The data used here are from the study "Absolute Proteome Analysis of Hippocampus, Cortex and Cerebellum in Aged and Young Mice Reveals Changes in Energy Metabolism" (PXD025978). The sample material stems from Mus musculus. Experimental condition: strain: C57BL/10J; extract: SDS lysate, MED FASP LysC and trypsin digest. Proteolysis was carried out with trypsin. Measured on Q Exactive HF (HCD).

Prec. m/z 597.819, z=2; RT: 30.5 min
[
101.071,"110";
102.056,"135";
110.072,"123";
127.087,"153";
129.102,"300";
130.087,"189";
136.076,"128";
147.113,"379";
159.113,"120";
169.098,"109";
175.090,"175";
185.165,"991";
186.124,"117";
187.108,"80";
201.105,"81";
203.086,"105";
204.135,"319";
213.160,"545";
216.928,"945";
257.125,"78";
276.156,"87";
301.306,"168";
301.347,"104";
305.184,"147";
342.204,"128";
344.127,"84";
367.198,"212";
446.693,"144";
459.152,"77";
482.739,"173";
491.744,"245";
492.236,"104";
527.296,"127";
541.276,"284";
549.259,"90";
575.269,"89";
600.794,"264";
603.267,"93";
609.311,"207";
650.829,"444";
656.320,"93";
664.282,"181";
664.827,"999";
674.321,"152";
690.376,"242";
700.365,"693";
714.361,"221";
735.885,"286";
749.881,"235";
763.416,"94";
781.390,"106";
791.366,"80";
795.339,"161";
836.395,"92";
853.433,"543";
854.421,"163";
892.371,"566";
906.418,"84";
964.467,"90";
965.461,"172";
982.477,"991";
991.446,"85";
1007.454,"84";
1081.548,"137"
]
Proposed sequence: LVEYCQRGVK
Confidence in the match: strong, 95%
Molecular formula: C52H87N15O15S | Theoretical neutral mass: 1193.6227 Da | Source protein: Cytosolic 10-formyltetrahydrofolate dehydrogenase (Aldh1l1, Q8R0Y6) | Protein positions: 758-767 | Measured neutral mass: 1193.623 Da
Identified fragments:
| m/z | ion |
|---|---|
| 147.113 | y1 |
| 690.376 | y6 |
| 853.433 | y7 |
| 982.477 | y8 |
| 491.744 | y8^2+ |
| 1081.548 | y9 |
| 541.276 | y9^2+ |
| 213.160 | b2 |
| 342.204 | b3 |
| 129.102 | y1-H2O |
| 130.087 | y1-NH3 |
| 836.395 | y7-NH3 |
| 964.467 | y8-H2O |
| 965.461 | y8-NH3 |
| 482.739 | y8-H2O^2+ |
| 185.165 | a2 |
| 101.071 | Imm-Q |
| 102.056 | Imm-E |
| 136.076 | Imm-Y |